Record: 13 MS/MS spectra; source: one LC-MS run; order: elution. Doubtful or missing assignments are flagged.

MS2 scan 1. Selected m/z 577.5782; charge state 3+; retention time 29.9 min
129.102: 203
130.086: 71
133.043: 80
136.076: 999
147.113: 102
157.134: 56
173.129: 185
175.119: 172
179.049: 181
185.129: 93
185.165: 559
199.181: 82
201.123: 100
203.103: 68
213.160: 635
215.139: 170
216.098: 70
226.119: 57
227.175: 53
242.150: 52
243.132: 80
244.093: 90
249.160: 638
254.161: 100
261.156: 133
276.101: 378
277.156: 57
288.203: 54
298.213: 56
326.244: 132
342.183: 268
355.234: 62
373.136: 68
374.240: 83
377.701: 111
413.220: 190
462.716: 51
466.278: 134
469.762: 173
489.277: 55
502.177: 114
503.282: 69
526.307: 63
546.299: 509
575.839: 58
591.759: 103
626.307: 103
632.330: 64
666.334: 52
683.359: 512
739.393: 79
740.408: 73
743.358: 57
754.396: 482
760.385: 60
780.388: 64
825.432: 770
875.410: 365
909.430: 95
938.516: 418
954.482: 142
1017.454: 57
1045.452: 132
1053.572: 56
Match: TEHRPC[Carbamidomethyl]TYHLC[Carbamidomethyl]PC[Carbamidomethyl] 70%; anything else 30%
Peak labels:
y1	179.049
y2	276.101
b8	1045.452
b9^2	591.759
a2	203.103
a8	1017.454
C(cam) immonium	133.043
Y immonium	136.076

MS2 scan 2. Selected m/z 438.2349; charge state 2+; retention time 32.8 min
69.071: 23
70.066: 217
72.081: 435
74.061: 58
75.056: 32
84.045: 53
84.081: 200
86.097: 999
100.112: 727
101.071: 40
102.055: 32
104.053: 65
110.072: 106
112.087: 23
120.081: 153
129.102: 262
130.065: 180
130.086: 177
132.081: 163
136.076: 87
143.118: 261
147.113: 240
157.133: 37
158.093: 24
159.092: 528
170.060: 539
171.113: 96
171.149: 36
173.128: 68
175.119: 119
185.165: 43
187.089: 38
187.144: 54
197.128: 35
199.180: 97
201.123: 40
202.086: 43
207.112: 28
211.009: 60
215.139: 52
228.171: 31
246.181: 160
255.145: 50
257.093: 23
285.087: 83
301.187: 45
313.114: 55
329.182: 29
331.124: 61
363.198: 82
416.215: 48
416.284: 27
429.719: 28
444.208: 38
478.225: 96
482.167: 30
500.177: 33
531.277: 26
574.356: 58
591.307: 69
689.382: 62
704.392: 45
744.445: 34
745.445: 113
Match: WDGTGIVK 85%; anything else 15%
Peak labels:
y1	147.113
y2	246.181
y4	416.284
y6	574.356
y7	689.382
y1-18	129.102
y1-17	130.086
y2-18	228.171
prec-17^2	429.719
int GTGI	329.182
int DGTG	331.124
V immonium	72.081
T immonium	74.061
K-17 immonium	84.081
L/I immonium	86.097
W immonium	159.092

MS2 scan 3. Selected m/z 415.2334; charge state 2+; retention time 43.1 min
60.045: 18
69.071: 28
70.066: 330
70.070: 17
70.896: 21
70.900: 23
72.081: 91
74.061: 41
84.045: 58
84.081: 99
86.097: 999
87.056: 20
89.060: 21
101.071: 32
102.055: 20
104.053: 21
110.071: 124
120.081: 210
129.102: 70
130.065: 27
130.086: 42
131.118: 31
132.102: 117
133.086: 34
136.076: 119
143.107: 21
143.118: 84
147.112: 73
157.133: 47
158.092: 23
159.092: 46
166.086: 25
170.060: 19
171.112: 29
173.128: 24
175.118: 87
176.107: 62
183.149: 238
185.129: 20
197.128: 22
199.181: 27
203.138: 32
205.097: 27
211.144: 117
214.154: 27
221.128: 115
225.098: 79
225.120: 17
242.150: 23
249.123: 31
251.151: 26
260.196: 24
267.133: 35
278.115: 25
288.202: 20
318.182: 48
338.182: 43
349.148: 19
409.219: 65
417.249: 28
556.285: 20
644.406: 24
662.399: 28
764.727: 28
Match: SHIAFAAL 75%; anything else 25%
Peak labels:
y1	132.102
y2	203.138
b2	225.098
b3	338.182
b4	409.219
b5	556.285
y2-18	185.129
a1	60.045
L/I immonium	86.097
H immonium	110.071
F immonium	120.081

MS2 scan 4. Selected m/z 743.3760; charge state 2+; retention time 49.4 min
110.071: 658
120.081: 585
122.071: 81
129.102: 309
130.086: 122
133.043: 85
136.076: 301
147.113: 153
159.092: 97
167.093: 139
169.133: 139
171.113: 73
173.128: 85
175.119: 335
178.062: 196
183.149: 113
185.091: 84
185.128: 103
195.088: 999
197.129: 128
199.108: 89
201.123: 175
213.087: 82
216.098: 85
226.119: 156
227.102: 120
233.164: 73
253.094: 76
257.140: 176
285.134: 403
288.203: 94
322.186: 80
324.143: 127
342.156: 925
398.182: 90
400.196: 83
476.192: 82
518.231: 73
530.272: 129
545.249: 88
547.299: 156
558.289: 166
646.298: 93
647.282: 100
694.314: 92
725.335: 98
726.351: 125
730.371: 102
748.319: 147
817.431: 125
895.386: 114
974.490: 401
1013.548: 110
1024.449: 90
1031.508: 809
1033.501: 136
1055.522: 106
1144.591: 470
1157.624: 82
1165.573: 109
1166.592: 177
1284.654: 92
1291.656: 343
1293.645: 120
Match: GHFIGPGC[Carbamidomethyl]LPQFR 99%
Peak labels:
y1	175.119
y2	322.186
y4	547.299
y8	974.490
y9	1031.508
y10	1144.591
y11	1291.656
b2	195.088
b3	342.156
y4-17	530.272
b3-18	324.143
a2	167.093
int IG	171.113
int PQ	226.119
int HF-28	257.140
int HF	285.134
H immonium	110.071
F immonium	120.081
C(cam) immonium	133.043

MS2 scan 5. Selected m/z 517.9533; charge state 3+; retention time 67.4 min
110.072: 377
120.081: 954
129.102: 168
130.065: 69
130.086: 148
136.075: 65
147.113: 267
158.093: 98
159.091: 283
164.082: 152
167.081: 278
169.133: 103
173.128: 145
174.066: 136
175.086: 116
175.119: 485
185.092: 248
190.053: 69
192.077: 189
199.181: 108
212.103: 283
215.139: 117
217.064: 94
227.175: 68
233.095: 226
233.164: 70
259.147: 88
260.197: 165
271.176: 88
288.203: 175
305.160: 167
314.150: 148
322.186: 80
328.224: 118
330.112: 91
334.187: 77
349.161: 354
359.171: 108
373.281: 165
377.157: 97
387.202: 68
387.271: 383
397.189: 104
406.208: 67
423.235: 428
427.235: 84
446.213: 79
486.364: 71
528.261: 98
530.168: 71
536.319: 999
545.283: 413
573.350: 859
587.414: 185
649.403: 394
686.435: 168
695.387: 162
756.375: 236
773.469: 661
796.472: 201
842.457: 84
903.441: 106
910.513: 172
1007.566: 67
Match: PNHPVPNFLLTFR 99%
Peak labels:
y1	175.119
y2	322.186
y3	423.235
y4	536.319
y5	649.403
y6	796.472
y7	910.513
y8	1007.566
b2	212.103
b3	349.161
b3^2	175.086
b4	446.213
b5	545.283
b7	756.375
b8	903.441
y1-17	158.093
y2-17	305.160
y3-17	406.208
b5-17	528.261
int LL-28	199.181
int LT	215.139
int LL	227.175
int LLT	328.224
int HPV	334.187
int PNF	359.171
H immonium	110.072
F immonium	120.081

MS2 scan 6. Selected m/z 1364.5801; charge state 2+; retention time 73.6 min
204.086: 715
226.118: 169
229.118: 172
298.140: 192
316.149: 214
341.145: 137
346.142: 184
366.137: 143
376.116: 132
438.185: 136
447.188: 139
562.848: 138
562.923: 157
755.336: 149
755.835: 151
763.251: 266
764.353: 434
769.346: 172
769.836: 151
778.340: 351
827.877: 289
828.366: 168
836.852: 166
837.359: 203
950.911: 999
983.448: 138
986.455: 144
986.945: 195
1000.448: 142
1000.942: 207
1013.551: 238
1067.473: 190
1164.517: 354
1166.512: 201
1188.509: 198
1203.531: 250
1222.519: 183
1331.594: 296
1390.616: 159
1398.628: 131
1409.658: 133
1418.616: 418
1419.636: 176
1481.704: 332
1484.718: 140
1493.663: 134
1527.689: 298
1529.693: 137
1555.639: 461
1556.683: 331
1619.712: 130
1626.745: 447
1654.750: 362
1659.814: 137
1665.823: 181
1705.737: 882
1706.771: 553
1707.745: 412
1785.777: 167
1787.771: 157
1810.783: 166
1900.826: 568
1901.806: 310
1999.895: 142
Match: IDSLMENDREQSHVMDVMEDSFT 99%
Peak labels:
y15	1810.783
b2	229.118
b3	316.149
b10	1203.531
b11	1331.594
b12	1418.616
b13^2	778.340
b14	1654.750
b14^2	827.877
b15	1785.777
b16	1900.826
b16^2	950.911
b17	1999.895
b17^2	1000.448
b3-18	298.140
b13-18^2	769.346
b13-17^2	769.836
b21-18^2	1222.519
a14	1626.745
int VMD	346.142
int MED	376.116
int DSLM	447.188
b17^2 M+1	1000.942

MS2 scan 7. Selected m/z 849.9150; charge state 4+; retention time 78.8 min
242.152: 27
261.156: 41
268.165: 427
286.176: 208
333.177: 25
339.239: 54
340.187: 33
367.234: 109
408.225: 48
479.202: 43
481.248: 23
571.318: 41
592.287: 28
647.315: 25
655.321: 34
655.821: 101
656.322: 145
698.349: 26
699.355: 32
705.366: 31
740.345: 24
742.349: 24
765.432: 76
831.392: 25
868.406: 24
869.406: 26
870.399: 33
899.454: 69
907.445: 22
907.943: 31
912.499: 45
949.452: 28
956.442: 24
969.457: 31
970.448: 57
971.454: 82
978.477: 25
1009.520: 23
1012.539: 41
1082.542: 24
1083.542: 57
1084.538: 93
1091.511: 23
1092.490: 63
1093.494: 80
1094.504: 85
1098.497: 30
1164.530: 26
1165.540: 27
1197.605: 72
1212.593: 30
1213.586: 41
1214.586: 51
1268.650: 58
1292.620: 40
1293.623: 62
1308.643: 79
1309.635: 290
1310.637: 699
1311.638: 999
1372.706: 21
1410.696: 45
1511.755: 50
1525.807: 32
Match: GHITAGSNQTMVVSGAAGAC[Carbamidomethyl]GSLAGQIGHLLGC[Carbamidomethyl]SR with an M+1 precursor 90%
Peak labels:
y4	479.202
y5	592.287
y6	705.366
y8	899.454
y9	1012.539
y11	1197.605
y12	1268.650
y15	1525.807
y18^2	907.445
y20^2	978.477
b11	1098.497
b16	1511.755
y20-18^2	969.457
b10-18	949.452
b24-17^2	1091.511
y18^2 M+1	907.943

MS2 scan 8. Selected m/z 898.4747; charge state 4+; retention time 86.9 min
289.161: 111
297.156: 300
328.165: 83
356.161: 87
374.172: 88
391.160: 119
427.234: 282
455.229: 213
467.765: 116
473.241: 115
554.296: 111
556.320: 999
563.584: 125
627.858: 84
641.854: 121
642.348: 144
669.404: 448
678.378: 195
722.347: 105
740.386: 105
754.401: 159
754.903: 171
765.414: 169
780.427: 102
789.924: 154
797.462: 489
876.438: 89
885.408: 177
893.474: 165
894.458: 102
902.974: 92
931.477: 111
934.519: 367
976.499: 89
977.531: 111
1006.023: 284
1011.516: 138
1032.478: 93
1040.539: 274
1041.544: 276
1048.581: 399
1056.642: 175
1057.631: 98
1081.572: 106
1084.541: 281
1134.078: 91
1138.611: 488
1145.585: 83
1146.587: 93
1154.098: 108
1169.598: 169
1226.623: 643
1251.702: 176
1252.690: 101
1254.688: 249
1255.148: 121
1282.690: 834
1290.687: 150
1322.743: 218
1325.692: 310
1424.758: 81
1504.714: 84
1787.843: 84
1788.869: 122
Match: GLGLELPVPQQEPMELGHRPGTTTLTRAHPNNK with an M+2 precursor 35%; anything else 65%
Peak labels:
y11	1252.690
y14^2	754.401
y28^3	1040.539
b19^2	1041.544
y4-17	455.229
y18-17^2	977.531
b20-17^2	1081.572
prec-18^4	893.474
y14^2 M+1	754.903

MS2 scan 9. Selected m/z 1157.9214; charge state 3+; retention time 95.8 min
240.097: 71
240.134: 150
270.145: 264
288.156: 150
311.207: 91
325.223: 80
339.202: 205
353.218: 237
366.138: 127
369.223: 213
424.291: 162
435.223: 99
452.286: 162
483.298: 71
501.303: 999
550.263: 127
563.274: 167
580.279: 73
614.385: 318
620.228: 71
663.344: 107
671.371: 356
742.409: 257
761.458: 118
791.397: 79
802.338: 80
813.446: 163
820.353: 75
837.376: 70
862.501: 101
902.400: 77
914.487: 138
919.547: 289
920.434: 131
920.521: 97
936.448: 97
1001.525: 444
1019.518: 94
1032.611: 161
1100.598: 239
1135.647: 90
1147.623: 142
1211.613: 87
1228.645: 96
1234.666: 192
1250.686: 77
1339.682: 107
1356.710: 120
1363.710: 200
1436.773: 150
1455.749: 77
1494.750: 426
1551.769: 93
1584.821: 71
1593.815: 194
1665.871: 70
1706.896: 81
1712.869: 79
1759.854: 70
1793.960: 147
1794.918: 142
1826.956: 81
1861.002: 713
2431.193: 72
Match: SSIFYQQELPDSHLIQEVQQVSTAAGPLEQK with an M+1 precursor 85%; anything else 15%
Peak labels:
y6	671.371
y7	742.409
y8	813.446
y9	914.487
y10	1001.525
y11	1100.598
y12	1228.645
y13	1356.710
y15	1584.821
y16	1712.869
b3	288.156
b4	435.223
y13-17	1339.682
b3-18	270.145
b5-18	580.279
b7-17	837.376
int AGPL	339.202
int PDSHL	550.263
int PDSHLI	663.344

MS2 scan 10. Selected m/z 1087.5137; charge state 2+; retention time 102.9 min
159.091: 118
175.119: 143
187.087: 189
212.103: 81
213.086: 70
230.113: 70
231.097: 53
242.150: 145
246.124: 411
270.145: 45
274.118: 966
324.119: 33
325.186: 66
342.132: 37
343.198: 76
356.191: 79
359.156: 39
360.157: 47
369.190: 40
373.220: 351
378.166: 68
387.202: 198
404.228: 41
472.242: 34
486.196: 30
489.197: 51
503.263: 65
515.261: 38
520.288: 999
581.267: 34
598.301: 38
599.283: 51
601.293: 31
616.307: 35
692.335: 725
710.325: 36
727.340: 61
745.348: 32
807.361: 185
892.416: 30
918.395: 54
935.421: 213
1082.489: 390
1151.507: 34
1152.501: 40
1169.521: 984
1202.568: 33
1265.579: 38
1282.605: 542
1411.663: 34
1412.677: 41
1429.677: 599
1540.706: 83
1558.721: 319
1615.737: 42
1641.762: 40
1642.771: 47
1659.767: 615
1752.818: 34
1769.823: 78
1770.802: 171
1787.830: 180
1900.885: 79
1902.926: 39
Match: SWLQTEFLSFQDGDFPTR 99%
Peak labels:
y1	175.119
y3	373.220
y4	520.288
y6	692.335
y7	807.361
y8	935.421
y9	1082.489
y10	1169.521
y11	1282.605
y12	1429.677
y13	1558.721
y14	1659.767
y15	1787.830
b2	274.118
b3	387.202
b4	515.261
b5	616.307
b6	745.348
b7	892.416
y3-17	356.191
y4-17	503.263
y8-17	918.395
y10-18	1151.507
y10-17	1152.501
y11-17	1265.579
y12-18	1411.663
y13-18	1540.706
y14-18	1641.762
y15-18	1769.823
y15-17	1770.802
b3-18	369.190
b5-18	598.301
b5-17	599.283
b6-18	727.340
a2	246.124
int QT-18	212.103
int TE-18	213.086
int QT	230.113
int TE	231.097
int LQ	242.150
int LQT-18	325.186
int LQT	343.198
int QTE	359.156
int DFP	360.157
int TEF	378.166
int LQTE	472.242
W immonium	159.091
y12-18 M+1	1412.677
y14-18 M+1	1642.771

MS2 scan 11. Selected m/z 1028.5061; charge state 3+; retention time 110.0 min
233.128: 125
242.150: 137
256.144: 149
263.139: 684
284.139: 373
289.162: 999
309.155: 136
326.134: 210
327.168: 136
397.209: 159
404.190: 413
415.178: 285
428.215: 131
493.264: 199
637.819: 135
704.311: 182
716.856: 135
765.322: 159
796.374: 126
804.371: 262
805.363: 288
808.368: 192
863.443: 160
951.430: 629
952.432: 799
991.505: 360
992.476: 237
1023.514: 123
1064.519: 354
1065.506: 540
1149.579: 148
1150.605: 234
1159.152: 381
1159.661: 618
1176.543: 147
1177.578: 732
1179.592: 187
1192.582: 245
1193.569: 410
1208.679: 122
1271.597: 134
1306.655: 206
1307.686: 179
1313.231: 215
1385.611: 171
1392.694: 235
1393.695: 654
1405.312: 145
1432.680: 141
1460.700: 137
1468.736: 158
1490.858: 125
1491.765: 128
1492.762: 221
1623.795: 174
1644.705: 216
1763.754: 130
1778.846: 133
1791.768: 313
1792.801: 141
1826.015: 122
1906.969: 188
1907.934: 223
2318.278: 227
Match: IIGGQDAAHGAWPWMVSLQIFTYHN[Deamidated]NR 98%
Peak labels:
y2	289.162
y3	404.190
y5	704.311
y6	805.363
y7	952.432
y8	1065.506
y9	1193.569
y10	1306.655
y11	1393.695
y12	1492.762
y13	1623.795
b9	863.443
b11	991.505
b12	1177.578
b13^2	637.819
b14	1460.700
b15^2	796.374
y9-17	1176.543
a12	1149.579
int PWM	415.178

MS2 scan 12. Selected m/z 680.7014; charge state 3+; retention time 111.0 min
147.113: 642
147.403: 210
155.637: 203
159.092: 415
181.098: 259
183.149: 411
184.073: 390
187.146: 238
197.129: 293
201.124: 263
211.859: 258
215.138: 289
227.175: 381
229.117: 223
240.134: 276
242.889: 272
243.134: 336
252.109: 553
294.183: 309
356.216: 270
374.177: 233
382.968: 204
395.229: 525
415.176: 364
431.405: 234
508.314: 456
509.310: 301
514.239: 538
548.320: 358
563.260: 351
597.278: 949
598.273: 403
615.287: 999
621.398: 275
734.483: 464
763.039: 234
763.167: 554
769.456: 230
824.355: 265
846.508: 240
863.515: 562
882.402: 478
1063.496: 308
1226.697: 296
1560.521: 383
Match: HNYVTPTSYLELILTFK with an M+1 precursor 99%
Peak labels:
y1	147.113
y2	294.183
y3	395.229
y4	508.314
y5	621.398
y6	734.483
y7	863.515
y10	1226.697
b2	252.109
b3	415.176
b4	514.239
b5	615.287
b9	1063.496
y7-17	846.508
b5-18	597.278
b5-17	598.273
b8-18	882.402
int LT-28	187.146
int LT-18	197.129
int VT	201.124
int LT	215.138
int LI	227.175
int LE	243.134
int LEL	356.216

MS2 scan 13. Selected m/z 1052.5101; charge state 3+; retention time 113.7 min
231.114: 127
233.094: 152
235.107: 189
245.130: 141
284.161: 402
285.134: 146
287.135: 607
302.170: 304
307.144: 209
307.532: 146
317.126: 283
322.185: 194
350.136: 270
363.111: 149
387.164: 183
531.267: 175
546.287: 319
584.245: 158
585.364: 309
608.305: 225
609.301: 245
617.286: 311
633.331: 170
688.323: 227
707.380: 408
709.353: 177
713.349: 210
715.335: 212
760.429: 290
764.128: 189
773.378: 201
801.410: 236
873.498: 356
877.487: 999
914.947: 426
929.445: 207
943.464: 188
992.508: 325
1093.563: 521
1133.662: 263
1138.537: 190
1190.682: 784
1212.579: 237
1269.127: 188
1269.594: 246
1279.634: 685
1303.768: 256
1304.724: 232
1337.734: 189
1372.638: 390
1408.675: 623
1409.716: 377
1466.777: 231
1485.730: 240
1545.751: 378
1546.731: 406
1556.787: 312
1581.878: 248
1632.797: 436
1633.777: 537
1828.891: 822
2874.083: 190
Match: SITMGQLFGQFDPVSHEWTDGIVANTFR with an M+2 precursor 90%
Peak labels:
y2	322.185
y5	608.305
y6	707.380
y8	877.487
y9	992.508
y10	1093.563
y11	1279.634
y12	1408.675
y13	1545.751
y13^2	773.378
y14	1632.797
y16	1828.891
y16^2	914.947
y20^2	1138.537
b3	302.170
b3-18	284.161
int ANT	287.135
int MGQ	317.126

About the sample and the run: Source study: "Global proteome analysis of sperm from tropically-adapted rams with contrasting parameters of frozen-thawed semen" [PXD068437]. Organism of origin: Ovis aries. Label-free shotgun proteomics of sperm from tropically adapted hair rams classified as high or low semen freezability based on the loss of post-thaw motility. Each ram contributed two pooled sperm samples, from odd- and even-numbered collection days, each run in technical duplicate. The aim was to find proteins linked to sperm cryotolerance. Conditions of this sample: strain: hair sheep. Peptides were produced with trypsin as the protease. Spectra from Q Exactive Plus.